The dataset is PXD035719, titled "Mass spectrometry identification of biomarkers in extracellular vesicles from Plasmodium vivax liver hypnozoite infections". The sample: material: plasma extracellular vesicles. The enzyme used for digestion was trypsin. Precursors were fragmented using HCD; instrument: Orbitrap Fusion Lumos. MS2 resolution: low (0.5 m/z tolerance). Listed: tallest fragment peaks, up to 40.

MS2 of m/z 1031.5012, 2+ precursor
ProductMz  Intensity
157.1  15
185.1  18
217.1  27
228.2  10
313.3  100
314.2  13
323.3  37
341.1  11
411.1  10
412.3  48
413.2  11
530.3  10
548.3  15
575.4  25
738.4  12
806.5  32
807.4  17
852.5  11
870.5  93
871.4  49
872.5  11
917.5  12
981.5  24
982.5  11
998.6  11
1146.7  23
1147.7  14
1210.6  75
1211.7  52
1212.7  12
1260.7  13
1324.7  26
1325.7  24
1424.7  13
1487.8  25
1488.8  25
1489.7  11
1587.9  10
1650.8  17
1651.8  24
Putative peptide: AIQVYYNPDQPPKPGM(ox)ID 0.65 / AIQVYYNPDQPPKP(ox)GMID 0.35
Same sequence; the site is what is uncertain.
Interpreted peaks (best match): 313.3 (b3); 870.5 (y8); 1210.6 (y11); 1211.7 (y11 isotope); 871.4 (y8 isotope); 412.3 (b4); 806.5 (b14++); 1324.7 (y12); 575.4 (b5); 1488.8 (y13 isotope); 1487.8 (y13); 1325.7 (y12 isotope); 1651.8 (b15-NH3); 981.5 (y9-NH3); 185.1 (b2); 1650.8 (y14); 157.1 (a2); 548.3 (y5); 738.4 (b6); 852.5 (b7); 413.2 (b4 isotope); 982.5 (y9-NH3 isotope); 998.6 (y9); 530.3 (y5-H2O)